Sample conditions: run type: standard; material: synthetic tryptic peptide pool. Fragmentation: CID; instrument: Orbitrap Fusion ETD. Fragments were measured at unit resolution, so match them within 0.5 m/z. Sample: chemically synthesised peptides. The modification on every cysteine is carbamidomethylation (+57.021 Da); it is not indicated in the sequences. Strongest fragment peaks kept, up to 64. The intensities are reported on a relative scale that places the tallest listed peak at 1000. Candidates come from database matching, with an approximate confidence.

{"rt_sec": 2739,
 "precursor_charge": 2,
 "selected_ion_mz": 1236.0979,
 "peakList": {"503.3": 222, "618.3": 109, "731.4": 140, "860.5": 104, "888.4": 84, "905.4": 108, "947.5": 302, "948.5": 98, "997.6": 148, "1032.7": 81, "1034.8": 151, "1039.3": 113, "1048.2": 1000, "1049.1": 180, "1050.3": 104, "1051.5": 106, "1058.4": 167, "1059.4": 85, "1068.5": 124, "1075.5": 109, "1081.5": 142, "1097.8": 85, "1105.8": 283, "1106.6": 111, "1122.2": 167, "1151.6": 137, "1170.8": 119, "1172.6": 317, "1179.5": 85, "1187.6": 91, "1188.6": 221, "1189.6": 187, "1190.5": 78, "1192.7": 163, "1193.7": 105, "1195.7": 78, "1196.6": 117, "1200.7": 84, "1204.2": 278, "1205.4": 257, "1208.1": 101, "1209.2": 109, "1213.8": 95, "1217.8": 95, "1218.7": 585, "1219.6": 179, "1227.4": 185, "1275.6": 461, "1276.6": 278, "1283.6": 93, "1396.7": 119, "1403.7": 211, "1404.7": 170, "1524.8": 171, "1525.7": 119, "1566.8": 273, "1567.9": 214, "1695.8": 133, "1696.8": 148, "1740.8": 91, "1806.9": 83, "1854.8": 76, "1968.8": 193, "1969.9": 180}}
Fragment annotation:
503.3 y4
618.3 y5
731.4 y6
860.5 y7
888.4 b8-NH3
905.4 b8
947.5 y8
948.5 y8 M+1
997.6 y17++
1048.2 y18++
1051.5 b9-NH3
1058.4 y9-NH3
1059.4 y9-NH3 M+1
1068.5 b9
1075.5 y9
1105.8 y19++
1179.5 b10-NH3 or y20++
1188.6 y10
1189.6 y10 M+1
1196.6 b10
1275.6 y11
1276.6 y11 M+1
1283.6 b11
1396.7 b12
1403.7 y12
1404.7 y12 M+1
1524.8 b13
1525.7 b13 M+1
1566.8 y13
1567.9 y13 M+1
1695.8 y14
1696.8 y14 M+1
1740.8 b15
1806.9 y15-NH3
1968.8 b17
1969.9 b17 M+1
Ranked matches:
1. NFDTGLQEYKSLQSELDEINK [99%]
Calculated mass: 2470.1864 Da; Precursor mass error: -2.1 ppm; Cleavages seen: 14 of 20; Precursor neutral mass: 2470.181 Da